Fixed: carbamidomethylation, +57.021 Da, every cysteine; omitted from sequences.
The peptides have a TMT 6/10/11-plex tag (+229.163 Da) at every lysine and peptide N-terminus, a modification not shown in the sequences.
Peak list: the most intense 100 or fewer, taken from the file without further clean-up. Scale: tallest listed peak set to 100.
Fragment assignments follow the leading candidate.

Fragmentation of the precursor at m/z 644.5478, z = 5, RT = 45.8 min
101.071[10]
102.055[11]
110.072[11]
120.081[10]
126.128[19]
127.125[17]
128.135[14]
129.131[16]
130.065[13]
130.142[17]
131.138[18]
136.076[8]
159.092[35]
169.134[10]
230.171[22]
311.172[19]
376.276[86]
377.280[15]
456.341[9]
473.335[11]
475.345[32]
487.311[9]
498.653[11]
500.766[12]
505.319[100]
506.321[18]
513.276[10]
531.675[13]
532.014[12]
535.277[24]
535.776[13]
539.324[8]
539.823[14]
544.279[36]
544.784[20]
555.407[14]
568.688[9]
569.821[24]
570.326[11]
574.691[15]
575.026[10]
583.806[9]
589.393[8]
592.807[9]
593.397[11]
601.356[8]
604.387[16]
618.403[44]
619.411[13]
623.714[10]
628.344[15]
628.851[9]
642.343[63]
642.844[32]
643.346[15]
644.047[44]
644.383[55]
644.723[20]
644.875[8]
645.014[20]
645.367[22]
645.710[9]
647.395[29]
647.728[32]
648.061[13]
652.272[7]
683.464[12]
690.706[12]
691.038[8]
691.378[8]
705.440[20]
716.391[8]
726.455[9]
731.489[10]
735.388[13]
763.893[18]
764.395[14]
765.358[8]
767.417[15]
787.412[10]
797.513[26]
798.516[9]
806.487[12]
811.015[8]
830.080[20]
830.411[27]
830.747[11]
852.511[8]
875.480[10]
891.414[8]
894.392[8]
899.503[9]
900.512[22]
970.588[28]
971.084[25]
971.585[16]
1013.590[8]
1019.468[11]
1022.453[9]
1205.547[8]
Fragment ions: 376.276: y1 +K, 505.319: y2 +E, 618.403: y3 +L, 731.489: y4 +L, 875.480: y11^2+, 589.393: b3 +FVI, 726.455: b4 +H, 500.766: b6^2+ +CN, 544.279: b7^2+ +S, 592.807: b8^2+ +P, 642.343: b9^2+ +V, 735.388: b10^2+ +W, 763.893: b11^2+ +G, 690.706: b14^3+ +ADK, 830.080: b17^3+ +CEE, 487.311: y2-H2O, 535.277: b7-H2O^2+, 583.806: b8-H2O^2+, 601.356: internal GADK, 102.055: immonium E, 110.072: immonium H, 120.081: immonium F, 159.092: immonium W, 230.171: whole tag, 126.128: tag reporter, 127.125: tag reporter, 128.135: tag reporter, 129.131: tag reporter, 130.142: tag reporter, 131.138: tag reporter, 377.280: y1 13C, 506.321: y2 13C, 535.776: b7-H2O^2+ 13C, 544.784: b7^2+ 13C, 619.411: y3 13C, 642.844: b9^2+ 13C, 643.346: b9^2+ 13C2, 691.038: b14^3+ 13C, 691.378: b14^3+ 13C2, 764.395: b11^2+ 13C, 830.411: b17^3+ 13C, 830.747: b17^3+ 13C2
Match: FVIHCNSPVWGADKCEELLEK (0.99)
Modifications: only the fixed ones
Formula: C136[13C]12H231N32[15N]3O40S2
Intensity explained: 50%
Bond coverage: 13 of 20
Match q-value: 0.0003
Protein: Core histone macro-H2A.1 (Macroh2a1, Q02874)
Organism: Rattus norvegicus
Residues the ladder does not order: F1-I3, C5-N6, A12-K14, C15-E17

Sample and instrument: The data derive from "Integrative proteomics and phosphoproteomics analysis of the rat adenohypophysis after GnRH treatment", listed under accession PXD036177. The sample analysed here came from Rattus norvegicus. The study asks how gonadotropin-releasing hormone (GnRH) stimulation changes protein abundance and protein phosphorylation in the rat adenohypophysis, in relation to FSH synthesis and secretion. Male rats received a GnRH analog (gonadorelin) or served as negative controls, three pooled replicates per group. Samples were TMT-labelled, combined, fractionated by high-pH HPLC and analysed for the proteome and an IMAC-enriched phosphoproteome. Adenohypophysis lysed in 8 M urea, reduced, alkylated, trypsin digested, TMT labelled, high-pH reverse-phase fractionated, IMAC phosphopeptide enrichment; EASY-nLC 1200 nanoLC coupled to Q Exactive HF-X, DDA, MaxQuant. Enzymatic digestion was performed using trypsin. Fragmentation by HCD.